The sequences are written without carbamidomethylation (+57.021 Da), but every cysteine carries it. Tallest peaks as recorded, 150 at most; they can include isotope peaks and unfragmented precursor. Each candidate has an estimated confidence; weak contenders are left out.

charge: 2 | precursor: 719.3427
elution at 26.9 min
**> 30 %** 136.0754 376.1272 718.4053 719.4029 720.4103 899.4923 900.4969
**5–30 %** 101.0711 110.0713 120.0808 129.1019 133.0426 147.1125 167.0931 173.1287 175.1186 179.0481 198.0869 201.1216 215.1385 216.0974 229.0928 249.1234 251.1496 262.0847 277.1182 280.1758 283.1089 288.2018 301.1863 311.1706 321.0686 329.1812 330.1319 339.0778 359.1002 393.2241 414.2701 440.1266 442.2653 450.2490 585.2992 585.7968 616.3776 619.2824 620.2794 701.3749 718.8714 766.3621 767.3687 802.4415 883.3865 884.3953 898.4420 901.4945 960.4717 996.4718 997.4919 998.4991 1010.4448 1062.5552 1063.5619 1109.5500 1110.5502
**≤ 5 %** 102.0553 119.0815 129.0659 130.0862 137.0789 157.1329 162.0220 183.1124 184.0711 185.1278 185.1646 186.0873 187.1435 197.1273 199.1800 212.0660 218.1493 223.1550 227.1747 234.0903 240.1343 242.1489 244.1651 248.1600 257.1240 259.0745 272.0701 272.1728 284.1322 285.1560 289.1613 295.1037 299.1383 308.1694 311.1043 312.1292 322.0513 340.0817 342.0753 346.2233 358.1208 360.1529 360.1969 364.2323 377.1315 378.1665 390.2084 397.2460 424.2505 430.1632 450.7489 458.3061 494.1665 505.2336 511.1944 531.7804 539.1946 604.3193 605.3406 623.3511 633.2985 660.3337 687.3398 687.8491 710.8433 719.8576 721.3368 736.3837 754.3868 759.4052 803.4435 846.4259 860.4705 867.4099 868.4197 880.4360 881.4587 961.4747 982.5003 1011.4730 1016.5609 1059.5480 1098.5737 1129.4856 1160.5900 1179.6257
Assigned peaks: 102.0553 -> imm. E, 136.0754 -> imm. Y, 137.0789 -> imm. Y iso1, 175.1186 -> y1+, 198.0869 -> internal GTG-H2O, 212.0660 -> b2-NH3+, 216.0974 -> internal GTG, 229.0928 -> b2+, 288.2018 -> y2+, 312.1292 -> b3-CH4SO+, 329.1812 -> internal GTGL, 358.1208 -> b3-H2O+, 359.1002 -> b3-NH3+, 376.1272 -> b3+, 377.1315 -> b3+ iso1, 450.2490 -> y9++, 450.7489 -> y9++ iso1, 458.3061 -> y4+, 511.1944 -> a4+, 531.7804 -> y10++, 539.1946 -> b4+, 616.3776 -> y6+, 687.3398 -> precursor-CH4SO++, 802.4415 -> y8+, 803.4435 -> y8+ iso1, 899.4923 -> y9+, 900.4969 -> y9+ iso1, 901.4945 -> y9+ iso2, 1062.5552 -> y10+, 1063.5619 -> y10+ iso1
Possible peptides:
1) NNM[Oxidation]YPGEGTGLLR | 0.99
Formula: C60H96N18O21S | Backbone bonds with an ion: 8 of 12 | Observed mass: 1436.671 Da

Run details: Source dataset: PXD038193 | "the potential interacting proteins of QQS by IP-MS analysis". Sample species: Arabidopsis thaliana. Conditions of this sample: material: anthers; time: flower stage 12-15; genotype: wild type; extract: anti-FLAG immunoprecipitation. Proteins were proteolysed with trypsin. The instrument in this experiment was LTQ; ions were fragmented by HCD.